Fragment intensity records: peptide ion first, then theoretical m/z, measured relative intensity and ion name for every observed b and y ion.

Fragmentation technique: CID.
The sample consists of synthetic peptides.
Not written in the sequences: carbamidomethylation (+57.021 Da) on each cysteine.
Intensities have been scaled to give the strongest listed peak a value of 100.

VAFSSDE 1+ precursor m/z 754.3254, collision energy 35
263.087,8.00 y(2)
318.181,5.00 b(3)
350.119,5.00 y(3)
405.213,21.00 b(4)
437.151,54.00 y(4)
492.245,18.01 b(5)
584.220,100.00 y(5)
607.272,73.00 b(6)
655.257,8.00 y(6)

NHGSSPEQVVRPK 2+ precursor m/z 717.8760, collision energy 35
244.166,2.00 y(2)
252.109,17.00 b(2)
309.131,3.00 b(3)
396.163,3.00 b(4)
400.267,7.00 y(3)
476.782,2.00 y(8)^2
483.195,5.00 b(5)
499.335,5.00 y(4)
580.247,2.00 b(6)
592.325,7.00 y(11)^2
596.297,8.00 b(11)^2
598.404,4.00 y(5)
644.823,5.00 b(12)^2
660.855,14.00 y(12)^2
709.290,100.00 b(7)
726.462,4.00 y(6)
837.349,2.00 b(8)
855.505,2.00 y(7)
936.417,5.00 b(9)
952.557,23.00 y(8)
1035.485,6.00 b(10)
1039.589,10.00 y(9)
1126.621,8.00 y(10)
1183.643,31.01 y(11)
1191.587,5.00 b(11)

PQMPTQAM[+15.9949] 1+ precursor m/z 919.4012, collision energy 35
357.159,5.00 b(3)
365.149,3.00 y(3)
555.260,3.00 b(5)
563.249,2.00 y(5)
683.318,30.00 b(6)
754.355,100.00 b(7)

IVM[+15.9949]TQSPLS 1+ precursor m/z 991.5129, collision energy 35
360.195,4.00 b(3)
403.219,2.00 y(4)
461.243,3.00 b(4)
531.277,1.00 y(5)
589.301,23.00 b(5)
632.325,8.00 y(6)
676.333,100.00 b(6)
773.386,3.00 b(7)
779.360,16.00 y(7)
886.470,64.01 b(8)

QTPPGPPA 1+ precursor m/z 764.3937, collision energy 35
284.160,7.00 y(3)
438.235,4.00 y(5)
481.241,2.00 b(5)
535.287,100.00 y(6)
578.293,2.00 b(6)
636.335,2.00 y(7)
675.346,5.00 b(7)

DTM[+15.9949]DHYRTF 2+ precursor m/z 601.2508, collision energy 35
267.134,6.06 y(2)
362.182,9.09 y(5)^2
423.235,27.27 y(3)
468.187,27.27 b(7)^2
479.144,6.06 b(4)
493.213,30.30 y(7)^2
518.711,30.30 b(8)^2
543.737,100.00 y(8)^2
586.298,39.40 y(4)
616.203,9.09 b(5)
723.357,27.27 y(5)
779.266,9.09 b(6)
838.384,18.18 y(6)
935.368,6.06 b(7)

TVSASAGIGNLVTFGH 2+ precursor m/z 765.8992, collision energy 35
360.167,7.00 y(3)
446.225,2.00 b(5)
461.214,32.01 y(4)
517.262,4.00 b(6)
543.291,1.00 y(11)^2
560.283,18.99 y(5)
574.283,4.00 b(7)
586.807,4.00 y(12)^2
622.325,3.00 y(13)^2
665.841,29.00 y(14)^2
673.367,7.00 y(6)
687.367,13.00 b(8)
744.389,7.00 b(9)
787.410,22.00 y(7)
844.431,100.00 y(8)
858.432,2.00 b(10)
957.515,16.00 y(9)
971.516,11.00 b(11)
1014.537,62.01 y(10)
1070.584,16.00 b(12)
1085.574,17.00 y(11)
1171.632,5.00 b(13)
1172.606,17.00 y(12)
1243.643,3.00 y(13)
1318.700,3.00 b(14)
1330.675,8.00 y(14)